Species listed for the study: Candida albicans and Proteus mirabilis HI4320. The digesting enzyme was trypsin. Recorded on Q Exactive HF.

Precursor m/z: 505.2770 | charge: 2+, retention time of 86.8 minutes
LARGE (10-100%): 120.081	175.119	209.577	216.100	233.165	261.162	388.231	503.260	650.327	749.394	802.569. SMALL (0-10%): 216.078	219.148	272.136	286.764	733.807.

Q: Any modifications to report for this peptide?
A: No reportable modification.

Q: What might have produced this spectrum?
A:
1. IFVFDVNR | 99%

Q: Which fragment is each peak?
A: immonium F at 120.081 | a2 at 233.165 | y3 at 388.231 | y6 at 749.394 | y5 at 650.327 | b2 at 261.162 | y1 at 175.119 | y4 at 503.260 | y2-NH3 at 272.136

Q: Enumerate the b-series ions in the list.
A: b2.